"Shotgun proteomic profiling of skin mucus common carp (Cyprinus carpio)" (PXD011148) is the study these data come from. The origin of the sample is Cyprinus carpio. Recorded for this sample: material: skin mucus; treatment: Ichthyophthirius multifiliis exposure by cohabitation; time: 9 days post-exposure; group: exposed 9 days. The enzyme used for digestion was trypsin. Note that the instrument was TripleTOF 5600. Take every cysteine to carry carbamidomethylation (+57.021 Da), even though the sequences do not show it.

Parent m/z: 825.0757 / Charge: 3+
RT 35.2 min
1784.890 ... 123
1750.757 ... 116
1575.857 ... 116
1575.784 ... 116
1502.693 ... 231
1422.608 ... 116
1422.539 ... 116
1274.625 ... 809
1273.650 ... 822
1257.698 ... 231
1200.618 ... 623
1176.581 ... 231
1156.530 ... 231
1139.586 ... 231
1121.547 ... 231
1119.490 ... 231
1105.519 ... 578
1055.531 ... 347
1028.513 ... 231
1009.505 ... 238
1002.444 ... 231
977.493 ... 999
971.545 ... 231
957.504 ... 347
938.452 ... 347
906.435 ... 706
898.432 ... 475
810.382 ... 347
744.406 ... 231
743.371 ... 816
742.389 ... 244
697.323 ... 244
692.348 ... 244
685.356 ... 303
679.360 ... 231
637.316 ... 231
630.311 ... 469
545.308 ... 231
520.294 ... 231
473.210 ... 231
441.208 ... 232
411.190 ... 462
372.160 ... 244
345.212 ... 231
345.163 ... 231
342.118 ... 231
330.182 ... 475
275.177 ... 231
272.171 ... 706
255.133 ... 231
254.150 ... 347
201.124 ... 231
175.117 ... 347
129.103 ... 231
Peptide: QTFNRLPNTQPAQAYGNSNVPR
Certainty: 90%
Alternative assignments: n/a
Elemental formula: C106H165N35O34 | Error: -8.3 ppm | Share of listed intensity explained: 44% | Bond coverage: 8 of 21 | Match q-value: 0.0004 | Measured neutral mass: 2472.205 Da
Peak labels: y1 (175.117), y2 (272.171), y7 (743.371), y8 (906.435), y9 (977.493), y10 (1105.519), y11 (1176.581), y12 (1273.650), y12(2+) (637.316), b10 (1200.618), y13-H2O(2+) (692.348), b4-H2O (473.210), b5-NH3 (630.311), b6-H2O (742.389), b9-NH3 (1055.531), PNTQ internal (441.208)